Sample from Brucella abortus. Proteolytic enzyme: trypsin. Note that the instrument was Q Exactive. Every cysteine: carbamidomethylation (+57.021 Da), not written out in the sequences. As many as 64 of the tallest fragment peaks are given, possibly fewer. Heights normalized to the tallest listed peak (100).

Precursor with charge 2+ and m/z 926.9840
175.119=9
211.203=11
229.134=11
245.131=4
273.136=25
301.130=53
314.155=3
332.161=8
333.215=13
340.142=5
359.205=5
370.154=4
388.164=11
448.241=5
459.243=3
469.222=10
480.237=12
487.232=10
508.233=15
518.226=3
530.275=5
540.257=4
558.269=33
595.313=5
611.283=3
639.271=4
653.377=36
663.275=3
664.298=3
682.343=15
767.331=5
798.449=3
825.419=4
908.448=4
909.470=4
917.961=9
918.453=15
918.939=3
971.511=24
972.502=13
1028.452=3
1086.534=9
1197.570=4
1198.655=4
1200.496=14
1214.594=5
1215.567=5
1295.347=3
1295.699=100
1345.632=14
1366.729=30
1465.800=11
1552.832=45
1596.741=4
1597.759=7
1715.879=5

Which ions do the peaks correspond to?
y1 175.119, y3 359.205, y9 971.511, y12 1198.655, y13 1295.699, y14 1366.729, y15 1465.800, y16 1552.832, y17 1715.879, b2 301.130, b3 388.164, b4 487.232, b5 558.269, b3-H2O 370.154, b4-H2O 469.222, b5-H2O 540.257, b14-H2O^2 682.343, a2 273.136, a5 530.275

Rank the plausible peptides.
HYSVAPGGLPVSESLPSR
How sure: 99%